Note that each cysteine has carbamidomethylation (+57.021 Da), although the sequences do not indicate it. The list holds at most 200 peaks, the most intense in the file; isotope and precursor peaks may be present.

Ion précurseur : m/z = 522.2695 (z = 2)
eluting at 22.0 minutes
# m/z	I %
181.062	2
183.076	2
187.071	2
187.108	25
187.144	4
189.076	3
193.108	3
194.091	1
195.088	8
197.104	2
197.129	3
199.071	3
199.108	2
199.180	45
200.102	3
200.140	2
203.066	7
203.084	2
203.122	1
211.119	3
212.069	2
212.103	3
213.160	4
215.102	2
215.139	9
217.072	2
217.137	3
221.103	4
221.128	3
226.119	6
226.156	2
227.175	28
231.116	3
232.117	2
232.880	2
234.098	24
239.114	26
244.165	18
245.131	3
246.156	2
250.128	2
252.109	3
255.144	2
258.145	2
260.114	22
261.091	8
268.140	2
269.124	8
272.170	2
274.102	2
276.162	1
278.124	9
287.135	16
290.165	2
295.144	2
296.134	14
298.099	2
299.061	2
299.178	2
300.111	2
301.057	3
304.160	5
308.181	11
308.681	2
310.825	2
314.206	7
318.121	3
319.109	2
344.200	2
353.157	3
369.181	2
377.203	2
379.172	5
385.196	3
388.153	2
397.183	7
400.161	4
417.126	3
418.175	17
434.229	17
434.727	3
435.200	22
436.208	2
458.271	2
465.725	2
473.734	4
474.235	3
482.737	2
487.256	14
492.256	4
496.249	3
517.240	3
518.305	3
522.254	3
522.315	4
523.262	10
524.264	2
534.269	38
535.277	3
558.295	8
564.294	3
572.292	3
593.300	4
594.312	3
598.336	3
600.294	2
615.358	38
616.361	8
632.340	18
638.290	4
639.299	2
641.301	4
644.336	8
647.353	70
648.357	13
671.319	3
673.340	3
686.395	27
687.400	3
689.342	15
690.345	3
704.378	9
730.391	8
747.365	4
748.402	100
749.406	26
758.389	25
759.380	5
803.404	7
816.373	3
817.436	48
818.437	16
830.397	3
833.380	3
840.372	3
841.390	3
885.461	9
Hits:
* GTHTLVMER, probability 0.99
Theoretical neutral mass: 1042.5230 Da; Error: +1.4 ppm; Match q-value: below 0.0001; Precursor neutral mass: 1042.524 Da; Order not shown by the fragments: G1-T2, E8-R9
Annotated peaks:
304.16 → y(2)
435.20 → y(3)
534.27 → y(4)
647.35 → y(5)
748.40 → y(6)
885.46 → y(7)
296.13 → b(3)
397.18 → b(4)
287.14 → y(2)-NH3
418.18 → y(3)-NH3
517.24 → y(4)-NH3
730.39 → y(6)-H2O
434.23 → y(7)-H2O^2
278.12 → b(3)-H2O
379.17 → b(4)-H2O
492.26 → b(5)-H2O
268.14 → a(3)
314.21 → int TLV
344.20 → int LVM
434.73 → y(7)-H2O^2+i
535.28 → y(4)+i
648.36 → y(5)+i
749.41 → y(6)+i

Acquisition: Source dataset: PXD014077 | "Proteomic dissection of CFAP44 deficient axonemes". The sample material stems from Leishmania mexicana MHOM/GT/2001/U1103. Conditions of this sample: strain: MHOM/GT/2001/U1103 Cas9 T7; material: flagellar skeletons (axonemes) of promastigotes; genotype: parental (Cas9 T7); extract: detergent- and salt-insoluble flagellar skeleton fraction. Digest: trypsin. Mass spectrometer Q Exactive, fragmentation HCD.